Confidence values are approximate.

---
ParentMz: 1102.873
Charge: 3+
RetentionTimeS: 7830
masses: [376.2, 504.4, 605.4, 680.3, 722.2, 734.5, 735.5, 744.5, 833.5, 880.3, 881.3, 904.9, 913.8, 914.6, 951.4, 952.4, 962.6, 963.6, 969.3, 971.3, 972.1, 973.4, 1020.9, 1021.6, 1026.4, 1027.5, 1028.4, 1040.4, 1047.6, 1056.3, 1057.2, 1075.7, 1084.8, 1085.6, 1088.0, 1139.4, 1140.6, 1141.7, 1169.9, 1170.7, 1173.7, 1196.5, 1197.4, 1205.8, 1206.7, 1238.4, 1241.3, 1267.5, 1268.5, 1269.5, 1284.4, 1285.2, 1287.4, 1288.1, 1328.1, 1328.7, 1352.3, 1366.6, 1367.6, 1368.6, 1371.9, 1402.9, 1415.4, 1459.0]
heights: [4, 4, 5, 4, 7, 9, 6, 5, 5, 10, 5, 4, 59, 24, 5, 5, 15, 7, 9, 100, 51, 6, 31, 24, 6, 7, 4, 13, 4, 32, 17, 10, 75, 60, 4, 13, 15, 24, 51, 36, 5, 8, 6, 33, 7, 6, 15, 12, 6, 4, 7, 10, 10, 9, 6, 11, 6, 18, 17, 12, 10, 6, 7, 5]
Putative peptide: (ac)-M(ox)DSSSSSSAAGLGAVDPQLQHFIEVETQK(tmt) (prob. 99%)
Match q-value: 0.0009; Organism: Homo sapiens; Order not fixed by the main ion series: M1-S7, S8-A10, P17-L19, Q20-F22
Interpreted peaks: 376.2 (y1) | 504.4 (y2) | 605.4 (y3) | 734.5 (y4) | 833.5 (y5) | 962.6 (y6) | 1075.7 (y7) | 744.5 (y10++) | 913.8 (y13++) | 971.3 (y14++) | 1020.9 (y15++) | 1056.3 (y16++) | 1084.8 (y17++) | 1169.9 (y19++) | 1284.4 (y22++) | 969.3 (b10) | 1026.4 (b11) | 1139.4 (b12) | 1196.5 (b13) | 1267.5 (b14) | 1366.6 (b15) | 1287.4 (b25++) | 722.2 (b7-H2O) | 880.3 (b9-H2O) | 951.4 (b10-H2O) | 881.3 (b9-H2O isotope) | 963.6 (y6 isotope) | 1197.4 (b13 isotope) | 1268.5 (b14 isotope) | 1367.6 (b15 isotope)

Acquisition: Species of origin: Homo sapiens. Sample conditions: fraction: 17. For digestion, trypsin was used. Fragmentation by CID; spectra measured on Orbitrap Fusion Lumos. Expect fragment mass errors of up to 0.5 m/z.